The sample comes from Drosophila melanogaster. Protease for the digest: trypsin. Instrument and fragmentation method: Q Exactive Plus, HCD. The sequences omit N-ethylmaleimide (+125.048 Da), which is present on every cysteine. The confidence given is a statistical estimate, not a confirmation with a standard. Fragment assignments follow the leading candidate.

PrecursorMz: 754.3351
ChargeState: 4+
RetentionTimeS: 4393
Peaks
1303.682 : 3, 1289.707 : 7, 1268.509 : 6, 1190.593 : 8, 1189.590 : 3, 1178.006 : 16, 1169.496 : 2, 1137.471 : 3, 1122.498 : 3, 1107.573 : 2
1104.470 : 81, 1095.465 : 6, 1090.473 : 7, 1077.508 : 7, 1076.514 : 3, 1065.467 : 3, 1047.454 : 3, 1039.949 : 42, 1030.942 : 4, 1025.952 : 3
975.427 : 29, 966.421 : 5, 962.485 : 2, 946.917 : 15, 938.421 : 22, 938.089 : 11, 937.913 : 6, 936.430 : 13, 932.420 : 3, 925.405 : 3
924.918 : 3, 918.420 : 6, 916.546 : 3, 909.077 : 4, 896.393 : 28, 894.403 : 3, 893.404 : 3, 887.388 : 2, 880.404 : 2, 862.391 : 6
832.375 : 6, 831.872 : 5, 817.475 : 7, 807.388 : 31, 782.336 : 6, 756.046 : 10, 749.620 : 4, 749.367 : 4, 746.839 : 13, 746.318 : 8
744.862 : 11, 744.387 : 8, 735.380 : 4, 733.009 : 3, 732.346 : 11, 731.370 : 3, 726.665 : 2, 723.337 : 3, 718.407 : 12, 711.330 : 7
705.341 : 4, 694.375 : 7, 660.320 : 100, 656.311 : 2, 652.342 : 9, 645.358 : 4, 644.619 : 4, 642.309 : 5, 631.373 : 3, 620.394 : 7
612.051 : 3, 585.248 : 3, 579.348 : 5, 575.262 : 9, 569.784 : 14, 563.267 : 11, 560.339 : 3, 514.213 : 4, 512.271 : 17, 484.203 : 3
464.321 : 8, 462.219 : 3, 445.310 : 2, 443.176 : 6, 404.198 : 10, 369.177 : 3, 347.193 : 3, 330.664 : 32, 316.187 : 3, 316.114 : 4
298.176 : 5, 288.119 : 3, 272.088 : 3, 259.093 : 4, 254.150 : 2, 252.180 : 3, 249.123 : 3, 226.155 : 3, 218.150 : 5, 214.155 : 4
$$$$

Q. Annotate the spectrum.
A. 218.15 is y2 +AK, 347.19 is y3 +E, 462.22 is y4 +D, 563.27 is y5 +T, 660.32 is y6 +P, 330.66 is y6(2+), 807.39 is y7 +F, 404.20 is y7(2+), 936.43 is y8 +E, 1065.47 is y9 +E, 1122.50 is y10 +G, 909.08 is y24(3+), 938.09 is y25(3+) +S, 782.34 is b14(2+), 831.87 is b15(2+) +V, 896.39 is b16(2+) +E, 946.92 is b17(2+) +T, 975.43 is b18(2+) +G, 1039.95 is b19(2+) +E, 1104.47 is b20(2+) +E, 1178.01 is b21(2+) +F, 642.31 is y6-H2O, 918.42 is y8-H2O, 1047.45 is y9-H2O, 272.09 is b3-H2O, 887.39 is b16-H2O(2+), 937.91 is b17-H2O(2+), 966.42 is b18-H2O(2+), 1030.94 is b19-H2O(2+), 1095.47 is b20-H2O(2+), 1169.50 is b21-NH3(2+), 259.09 is int EE, 288.12 is int ETG, 316.11 is int GEE, 443.18 is int PTDE, 514.21 is int PTDEA, 832.38 is b15(2+) M+1, 938.42 is y25(3+) M+1

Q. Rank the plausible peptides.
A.
1. DSSSGPRPESYREDVETGEEFPTDEAK (secure, 99%)